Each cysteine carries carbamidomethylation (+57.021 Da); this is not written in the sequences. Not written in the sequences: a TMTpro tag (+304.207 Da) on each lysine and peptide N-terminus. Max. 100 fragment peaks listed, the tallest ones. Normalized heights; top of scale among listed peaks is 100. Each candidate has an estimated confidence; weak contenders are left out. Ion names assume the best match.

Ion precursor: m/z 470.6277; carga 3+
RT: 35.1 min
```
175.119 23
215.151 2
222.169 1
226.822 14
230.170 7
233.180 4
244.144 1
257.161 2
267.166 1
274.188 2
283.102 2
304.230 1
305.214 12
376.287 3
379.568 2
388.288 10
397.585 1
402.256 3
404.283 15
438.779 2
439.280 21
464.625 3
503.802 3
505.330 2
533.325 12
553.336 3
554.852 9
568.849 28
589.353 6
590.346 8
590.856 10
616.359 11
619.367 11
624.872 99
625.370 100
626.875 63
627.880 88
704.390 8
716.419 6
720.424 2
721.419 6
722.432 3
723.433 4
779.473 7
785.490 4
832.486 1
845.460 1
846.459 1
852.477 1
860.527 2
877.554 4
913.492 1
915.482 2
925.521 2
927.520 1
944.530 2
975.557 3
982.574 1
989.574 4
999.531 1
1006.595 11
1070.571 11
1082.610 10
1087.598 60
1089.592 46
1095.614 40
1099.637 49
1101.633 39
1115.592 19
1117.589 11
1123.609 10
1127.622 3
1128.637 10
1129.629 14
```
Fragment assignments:
- y1+, 175.12
- y2+, 274.19
- y5+, 877.55
- y5++, 439.28
- y6+, 1006.60
- y6++, 503.80
- b1+, 404.28
- b2+, 533.33
- b3+, 590.35
- b4+, 704.39
- b5++, 568.85
- y2-NH3+, 257.16
- y4-NH3++, 402.26
- y5-NH3+, 860.53
- y6-NH3+, 989.57
- a1+, 376.29
- a2+, 505.33
- p-H2O+++, 464.63
- cleaved tag, 305.21
Match: VEGNKVR
Confidence: 99%
Runners-up: -
PTMs: only the fixed ones | Formula: C49[13C]14H110N14[15N]4O17 | Theoretical neutral mass: 1408.8647 Da | Mass error: -2.5 ppm | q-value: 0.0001 | Precursor neutral mass: 1408.861 Da | Residues whose order the peaks leave open: none

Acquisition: Protease: trypsin. Spectra from Orbitrap Fusion Lumos.